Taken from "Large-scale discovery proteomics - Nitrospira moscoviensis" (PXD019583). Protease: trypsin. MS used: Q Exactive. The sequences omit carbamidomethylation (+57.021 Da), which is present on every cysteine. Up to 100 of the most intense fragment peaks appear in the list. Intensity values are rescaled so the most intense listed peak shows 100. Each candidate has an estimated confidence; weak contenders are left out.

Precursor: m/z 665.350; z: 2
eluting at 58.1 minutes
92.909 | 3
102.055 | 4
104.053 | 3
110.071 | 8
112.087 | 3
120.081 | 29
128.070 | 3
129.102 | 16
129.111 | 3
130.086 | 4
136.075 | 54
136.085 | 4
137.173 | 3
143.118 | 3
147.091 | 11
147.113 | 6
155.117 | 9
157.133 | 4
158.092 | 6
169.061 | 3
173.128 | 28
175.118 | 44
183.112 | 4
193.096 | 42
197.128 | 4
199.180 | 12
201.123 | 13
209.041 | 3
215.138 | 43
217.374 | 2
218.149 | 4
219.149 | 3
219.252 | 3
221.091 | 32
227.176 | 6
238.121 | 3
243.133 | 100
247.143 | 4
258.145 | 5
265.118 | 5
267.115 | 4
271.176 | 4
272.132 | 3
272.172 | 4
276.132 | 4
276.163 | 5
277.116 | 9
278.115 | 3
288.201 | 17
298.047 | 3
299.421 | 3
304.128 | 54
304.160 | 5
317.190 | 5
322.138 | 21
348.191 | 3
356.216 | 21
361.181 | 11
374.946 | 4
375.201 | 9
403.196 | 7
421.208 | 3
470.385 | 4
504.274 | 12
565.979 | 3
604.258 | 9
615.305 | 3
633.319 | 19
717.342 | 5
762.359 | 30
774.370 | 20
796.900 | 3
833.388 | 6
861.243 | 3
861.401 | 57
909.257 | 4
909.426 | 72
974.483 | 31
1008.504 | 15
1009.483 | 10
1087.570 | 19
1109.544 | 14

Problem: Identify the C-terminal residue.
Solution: It is arginine (R).

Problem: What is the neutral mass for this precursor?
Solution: From (m/z − 1.00728) × 2 we get 1328.685 Da.

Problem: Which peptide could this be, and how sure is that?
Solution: IEILSGLNEGER [99%]

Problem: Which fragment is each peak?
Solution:
y1+	175.118
y2+	304.160
y3+	361.181
y6+	717.342
y7+	774.370
y8+	861.401
y9+	974.483
y10+	1087.570
b2+	243.133
b3+	356.216
y1-NH3+	158.092
a2+	215.138
internal LSG	258.145
imm(E)	102.055
imm(R-NH3)	112.087
imm(R)	129.111
Probably co-isolated: GYTVFEESELR (2+), giving b2+ 221.091, y2+ 288.201, b3+ 322.138, b4+ 421.208, y4+ 504.274, y5+ 633.319, y6+ 762.359, y7+ 909.426, y9+ 1109.544